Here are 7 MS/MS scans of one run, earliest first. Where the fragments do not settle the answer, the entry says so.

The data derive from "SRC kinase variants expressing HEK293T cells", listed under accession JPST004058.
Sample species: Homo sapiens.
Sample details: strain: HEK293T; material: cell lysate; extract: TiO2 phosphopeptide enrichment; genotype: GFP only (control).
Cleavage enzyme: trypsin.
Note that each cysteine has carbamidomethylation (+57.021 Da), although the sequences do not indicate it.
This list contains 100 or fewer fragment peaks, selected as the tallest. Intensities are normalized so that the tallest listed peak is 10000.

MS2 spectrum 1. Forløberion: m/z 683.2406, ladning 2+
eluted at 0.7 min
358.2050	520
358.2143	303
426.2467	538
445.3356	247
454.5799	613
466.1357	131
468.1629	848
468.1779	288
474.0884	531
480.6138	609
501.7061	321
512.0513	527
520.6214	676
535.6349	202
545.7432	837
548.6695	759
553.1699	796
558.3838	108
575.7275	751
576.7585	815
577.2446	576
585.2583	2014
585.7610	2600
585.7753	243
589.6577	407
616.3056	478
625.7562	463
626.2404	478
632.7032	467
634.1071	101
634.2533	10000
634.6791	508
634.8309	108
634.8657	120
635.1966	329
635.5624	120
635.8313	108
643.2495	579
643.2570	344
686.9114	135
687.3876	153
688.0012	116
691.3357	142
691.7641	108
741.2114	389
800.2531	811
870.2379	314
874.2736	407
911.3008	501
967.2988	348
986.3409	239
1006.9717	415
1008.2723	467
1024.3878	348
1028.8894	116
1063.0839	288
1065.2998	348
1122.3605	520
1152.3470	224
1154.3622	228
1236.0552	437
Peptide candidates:
- RGSS[Phospho]S[Phospho]DEEGGPK, 45%
- RGS[Phospho]SS[Phospho]DEEGGPK, 35%
- RGS[Phospho]S[Phospho]SDEEGGPK, 5%
The doubt is over which residue is modified.
Ion assignments under the best match:
358.2050  y4
616.3056  y6
1152.3470  y10
468.1629  b4
1008.2723  b8
1065.2998  b9
967.2988  b9-H3PO4
634.2533  parent-H3PO4++

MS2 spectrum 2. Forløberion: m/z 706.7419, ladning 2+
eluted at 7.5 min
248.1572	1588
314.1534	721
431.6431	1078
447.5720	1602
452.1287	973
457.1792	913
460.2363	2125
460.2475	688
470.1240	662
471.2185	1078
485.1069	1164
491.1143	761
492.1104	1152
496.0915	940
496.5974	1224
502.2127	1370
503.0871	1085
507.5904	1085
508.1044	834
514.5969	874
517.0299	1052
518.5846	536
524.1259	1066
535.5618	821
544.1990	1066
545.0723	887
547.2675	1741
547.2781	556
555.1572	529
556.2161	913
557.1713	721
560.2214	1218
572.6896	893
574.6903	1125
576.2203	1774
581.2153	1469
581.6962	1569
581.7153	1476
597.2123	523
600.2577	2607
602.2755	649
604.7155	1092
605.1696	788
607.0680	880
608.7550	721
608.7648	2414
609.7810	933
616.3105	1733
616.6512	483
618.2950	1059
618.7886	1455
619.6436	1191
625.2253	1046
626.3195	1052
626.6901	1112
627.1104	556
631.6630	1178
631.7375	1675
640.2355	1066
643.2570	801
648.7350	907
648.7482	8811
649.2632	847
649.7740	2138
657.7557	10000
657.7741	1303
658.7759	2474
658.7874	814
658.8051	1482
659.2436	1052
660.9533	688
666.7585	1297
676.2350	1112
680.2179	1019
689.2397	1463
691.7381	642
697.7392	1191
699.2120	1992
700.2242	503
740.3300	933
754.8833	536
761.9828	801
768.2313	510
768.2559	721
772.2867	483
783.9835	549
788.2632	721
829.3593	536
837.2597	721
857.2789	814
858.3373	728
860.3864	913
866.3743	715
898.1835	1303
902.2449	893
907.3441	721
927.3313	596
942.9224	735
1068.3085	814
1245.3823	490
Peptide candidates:
- YSHS[Phospho]GSS[Phospho]SPDTK, 60%
- YSHS[Phospho]GS[Phospho]SSPDTK, 20%
- YSHS[Phospho]GSSS[Phospho]PDTK, 10%
The doubt is over which residue is modified.
Ion assignments under the best match:
248.1572  y2
460.2363  y4
547.2675  y5
858.3373  y8
581.6962  y10++
555.1572  b4
699.2120  b6
927.3313  y9-H3PO4
572.6896  y10-H2O++
576.2203  y11-H3PO4++
457.1792  b4-H3PO4
768.2313  b7-H3PO4
657.7557  parent-H3PO4++
697.7392  parent-H2O++

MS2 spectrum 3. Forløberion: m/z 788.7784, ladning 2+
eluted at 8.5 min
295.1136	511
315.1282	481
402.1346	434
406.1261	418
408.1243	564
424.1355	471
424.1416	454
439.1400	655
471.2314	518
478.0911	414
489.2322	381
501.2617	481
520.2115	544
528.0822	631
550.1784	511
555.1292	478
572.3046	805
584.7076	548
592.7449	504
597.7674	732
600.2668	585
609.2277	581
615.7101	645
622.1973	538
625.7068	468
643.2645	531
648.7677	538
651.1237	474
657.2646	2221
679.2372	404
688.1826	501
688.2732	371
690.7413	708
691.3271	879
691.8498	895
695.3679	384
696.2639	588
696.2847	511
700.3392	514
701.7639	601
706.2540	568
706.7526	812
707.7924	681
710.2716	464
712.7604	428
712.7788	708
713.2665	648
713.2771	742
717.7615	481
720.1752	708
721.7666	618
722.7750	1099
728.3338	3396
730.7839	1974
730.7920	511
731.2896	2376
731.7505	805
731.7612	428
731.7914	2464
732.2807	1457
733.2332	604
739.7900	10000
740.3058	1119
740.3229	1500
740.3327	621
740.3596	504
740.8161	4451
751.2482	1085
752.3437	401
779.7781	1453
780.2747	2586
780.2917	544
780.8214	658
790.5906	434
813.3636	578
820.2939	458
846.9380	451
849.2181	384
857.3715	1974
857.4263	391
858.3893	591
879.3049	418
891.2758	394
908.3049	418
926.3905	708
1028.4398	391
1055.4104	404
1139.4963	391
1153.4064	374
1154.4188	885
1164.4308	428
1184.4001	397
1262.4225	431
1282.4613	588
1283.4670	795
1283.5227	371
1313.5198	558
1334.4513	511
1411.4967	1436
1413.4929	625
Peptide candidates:
- NAEREQES[Phospho]EEEM[Oxidation], 99%
Theoretical neutral mass: 1575.5396 Da; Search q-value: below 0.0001
Ion assignments:
424.1355  y3
720.1752  y5
849.2181  y6
1262.4225  y9
731.7505  y11++
315.1282  b3
471.2314  b4
600.2668  b5
728.3338  b6
857.3715  b7
1153.4064  b9
1282.4613  b10
1411.4967  b11
706.2540  b11++
406.1261  y3-H2O
622.1973  y5-H3PO4
751.2482  y6-H3PO4
879.3049  y7-H3PO4
1164.4308  y9-H3PO4
926.3905  b8-H3PO4
592.7449  b10-H3PO4++
1313.5198  b11-H3PO4
657.2646  b11-H3PO4++
700.3392  a6
739.7900  parent-H3PO4++
779.7781  parent-H2O++
780.2747  parent-NH3++
555.1292  ES[Phospho]EE internal
706.7526  b11++ iso1
1283.4670  b10 iso1

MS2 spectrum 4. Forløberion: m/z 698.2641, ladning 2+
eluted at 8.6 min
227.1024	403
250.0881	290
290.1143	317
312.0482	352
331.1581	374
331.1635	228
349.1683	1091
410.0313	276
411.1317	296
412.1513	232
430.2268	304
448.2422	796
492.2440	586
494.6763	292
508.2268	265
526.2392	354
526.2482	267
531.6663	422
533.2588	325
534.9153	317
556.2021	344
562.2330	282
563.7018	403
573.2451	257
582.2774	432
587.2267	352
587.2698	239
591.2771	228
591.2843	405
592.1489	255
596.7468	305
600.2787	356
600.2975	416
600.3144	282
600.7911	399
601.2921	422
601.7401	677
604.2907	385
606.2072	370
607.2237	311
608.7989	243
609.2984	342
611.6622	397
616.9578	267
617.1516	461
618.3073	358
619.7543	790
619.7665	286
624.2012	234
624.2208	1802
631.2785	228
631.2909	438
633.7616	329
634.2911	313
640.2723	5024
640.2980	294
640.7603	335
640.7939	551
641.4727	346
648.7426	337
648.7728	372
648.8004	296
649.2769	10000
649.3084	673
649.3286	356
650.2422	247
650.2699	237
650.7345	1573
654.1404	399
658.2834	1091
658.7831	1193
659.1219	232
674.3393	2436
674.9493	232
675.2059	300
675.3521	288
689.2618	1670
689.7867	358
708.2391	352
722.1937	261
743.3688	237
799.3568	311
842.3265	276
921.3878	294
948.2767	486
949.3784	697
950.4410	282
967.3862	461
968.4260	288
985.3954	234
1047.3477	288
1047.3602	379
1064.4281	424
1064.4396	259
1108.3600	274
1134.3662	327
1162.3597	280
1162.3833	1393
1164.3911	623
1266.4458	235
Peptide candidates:
- S[Phospho]RSGSS[Phospho]PEVDSK, 25%
- SRSGS[Phospho]S[Phospho]PEVDSK, 25%
- SRS[Phospho]GSS[Phospho]PEVDSK, 20%
- SRS[Phospho]GS[Phospho]SPEVDSK, 10%
The doubt is over which residue is modified.
Ion assignments under the best match:
349.1683  y3
448.2422  y4
674.3393  y6
985.3954  y9
722.1937  b6
948.2767  b8
1047.3602  b9
1162.3833  b10
331.1635  y3-H2O
430.2268  y4-H2O
743.3688  y7-H3PO4
967.3862  y9-H2O
624.2208  b6-H3PO4
949.3784  b9-H3PO4
649.2769  parent-H3PO4++
689.2618  parent-H2O++

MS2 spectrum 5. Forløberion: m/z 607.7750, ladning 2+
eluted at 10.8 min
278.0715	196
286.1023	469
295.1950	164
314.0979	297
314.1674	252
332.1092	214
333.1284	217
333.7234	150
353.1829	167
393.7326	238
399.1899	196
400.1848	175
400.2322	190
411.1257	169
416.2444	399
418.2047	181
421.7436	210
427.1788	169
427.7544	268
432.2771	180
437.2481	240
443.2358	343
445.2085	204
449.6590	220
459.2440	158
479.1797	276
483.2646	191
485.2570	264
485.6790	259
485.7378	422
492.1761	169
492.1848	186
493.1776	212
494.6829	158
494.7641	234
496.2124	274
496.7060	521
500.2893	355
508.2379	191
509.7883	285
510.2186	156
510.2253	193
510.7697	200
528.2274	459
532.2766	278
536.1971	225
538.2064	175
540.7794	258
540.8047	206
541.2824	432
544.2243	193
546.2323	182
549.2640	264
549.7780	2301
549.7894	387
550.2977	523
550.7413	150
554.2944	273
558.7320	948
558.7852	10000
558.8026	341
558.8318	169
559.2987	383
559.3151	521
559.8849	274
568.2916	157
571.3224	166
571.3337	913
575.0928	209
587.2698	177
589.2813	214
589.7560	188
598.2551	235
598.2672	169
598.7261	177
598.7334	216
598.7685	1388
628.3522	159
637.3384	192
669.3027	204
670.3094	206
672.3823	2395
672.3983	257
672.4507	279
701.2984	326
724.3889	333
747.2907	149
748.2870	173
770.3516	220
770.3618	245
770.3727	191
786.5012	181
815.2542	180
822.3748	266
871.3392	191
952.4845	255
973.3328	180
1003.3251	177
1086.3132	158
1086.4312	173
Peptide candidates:
- EDSLTAS[Phospho]QRK, 99%
Theoretical neutral mass: 1213.5340 Da; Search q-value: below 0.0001
Ion assignments:
598.2672  y4
669.3027  y5
770.3516  y6
485.7378  y8++
332.1092  b3
546.2323  b5
500.2893  y4-H3PO4
571.3337  y5-H3PO4
672.3823  y6-H3PO4
314.0979  b3-H2O
427.1788  b4-H2O
528.2274  b5-H2O
558.7852  parent-H3PO4++
598.7685  parent-H2O++

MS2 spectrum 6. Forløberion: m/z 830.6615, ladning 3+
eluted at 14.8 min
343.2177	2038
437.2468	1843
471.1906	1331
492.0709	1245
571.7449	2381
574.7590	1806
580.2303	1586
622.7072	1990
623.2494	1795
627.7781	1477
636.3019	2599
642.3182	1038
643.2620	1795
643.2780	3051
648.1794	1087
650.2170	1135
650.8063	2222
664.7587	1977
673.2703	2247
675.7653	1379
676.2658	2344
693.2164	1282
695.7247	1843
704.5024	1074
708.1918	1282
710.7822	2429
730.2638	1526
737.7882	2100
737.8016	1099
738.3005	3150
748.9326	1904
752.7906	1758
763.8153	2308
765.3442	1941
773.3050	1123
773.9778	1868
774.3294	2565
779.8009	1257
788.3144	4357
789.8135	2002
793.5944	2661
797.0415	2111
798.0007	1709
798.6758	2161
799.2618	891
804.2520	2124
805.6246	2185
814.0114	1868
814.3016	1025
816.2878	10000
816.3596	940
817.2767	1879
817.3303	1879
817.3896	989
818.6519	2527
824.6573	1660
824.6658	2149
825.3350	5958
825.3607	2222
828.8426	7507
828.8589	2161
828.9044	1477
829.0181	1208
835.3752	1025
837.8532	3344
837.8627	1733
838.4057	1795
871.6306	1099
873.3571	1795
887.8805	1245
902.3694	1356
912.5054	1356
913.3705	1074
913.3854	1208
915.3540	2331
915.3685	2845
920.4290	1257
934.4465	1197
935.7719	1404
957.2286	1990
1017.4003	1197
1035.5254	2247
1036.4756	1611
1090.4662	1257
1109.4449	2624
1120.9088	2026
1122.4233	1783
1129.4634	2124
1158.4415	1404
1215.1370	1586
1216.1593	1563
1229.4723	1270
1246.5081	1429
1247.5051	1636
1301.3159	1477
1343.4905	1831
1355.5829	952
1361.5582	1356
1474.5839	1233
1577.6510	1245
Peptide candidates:
- THCAATPSSSEDTETVSNS[Phospho]SEGR, 50%
- THCAATPSSSEDTETVSNSS[Phospho]EGR, 35%
The doubt is over which residue is modified.
Ion assignments under the best match:
816.2878  y7
915.3540  y8
1246.5081  y11
913.3854  b9
1129.4634  b11
673.2703  b13++
1474.5839  b14
737.7882  b14++
788.3144  b15++
837.8532  b16++
1158.4415  b22++
799.2618  y7-NH3
817.3896  y8-H3PO4
1229.4723  y11-NH3
574.7590  y11-H3PO4++
1343.4905  y12-H2O
828.8426  b16-H2O++
1120.9088  b21-H2O++
1109.4449  b22-H3PO4++
798.0007  parent-H3PO4+++
824.6573  parent-H2O+++
1247.5051  y11 iso1

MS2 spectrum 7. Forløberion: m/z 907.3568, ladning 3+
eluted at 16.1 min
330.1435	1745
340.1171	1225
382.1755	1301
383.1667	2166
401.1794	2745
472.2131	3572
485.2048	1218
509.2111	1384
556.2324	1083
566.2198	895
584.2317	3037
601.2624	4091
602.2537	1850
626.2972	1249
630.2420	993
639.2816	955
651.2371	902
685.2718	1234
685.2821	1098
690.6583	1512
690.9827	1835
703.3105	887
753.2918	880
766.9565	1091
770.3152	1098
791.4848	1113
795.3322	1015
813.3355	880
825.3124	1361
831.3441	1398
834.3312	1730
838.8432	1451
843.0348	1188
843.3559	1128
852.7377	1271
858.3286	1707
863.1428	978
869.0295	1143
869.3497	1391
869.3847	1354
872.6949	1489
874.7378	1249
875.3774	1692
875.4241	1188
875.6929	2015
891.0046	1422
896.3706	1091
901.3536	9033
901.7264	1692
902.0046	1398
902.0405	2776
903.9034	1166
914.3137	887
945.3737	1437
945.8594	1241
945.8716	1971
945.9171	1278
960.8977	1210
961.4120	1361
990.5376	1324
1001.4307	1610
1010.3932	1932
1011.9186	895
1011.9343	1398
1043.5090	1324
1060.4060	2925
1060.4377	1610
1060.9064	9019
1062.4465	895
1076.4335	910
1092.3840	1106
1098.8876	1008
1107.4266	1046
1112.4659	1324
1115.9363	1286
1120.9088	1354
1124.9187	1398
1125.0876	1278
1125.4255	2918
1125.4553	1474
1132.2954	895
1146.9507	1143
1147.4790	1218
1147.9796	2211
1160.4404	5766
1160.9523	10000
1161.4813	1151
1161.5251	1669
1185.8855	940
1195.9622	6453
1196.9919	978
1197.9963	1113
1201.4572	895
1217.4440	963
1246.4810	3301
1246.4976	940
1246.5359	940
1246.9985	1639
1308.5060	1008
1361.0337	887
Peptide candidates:
- NNTAAETEDDESDGEDRGGGTS[Phospho]GSLR, 40%
- NNTAAETEDDESDGEDRGGGTSGS[Phospho]LR, 25%
- NNTAAETEDDESDGEDRGGGT[Phospho]SGSLR, 20%
- NNTAAETEDDES[Phospho]DGEDRGGGTSGSLR, 5%
The doubt is over which residue is modified.
Ion assignments under the best match:
945.3737  y18++
1060.4060  y20++
1124.9187  y21++
1160.4404  y22++
1195.9622  y23++
1246.4810  y24++
330.1435  b3
401.1794  b4
472.2131  b5
601.2624  b6
831.3441  b8
1125.4553  y11-NH3
838.8432  y17-H3PO4++
896.3706  y18-H3PO4++
960.8977  y19-H3PO4++
1115.9363  y21-H2O++
383.1667  b4-H2O
584.2317  b6-NH3
685.2821  b7-NH3
813.3355  b8-H2O
901.3536  parent-H2O+++
945.8716  y18++ iso1
1125.4255  y21++ iso1
1160.9523  y22++ iso1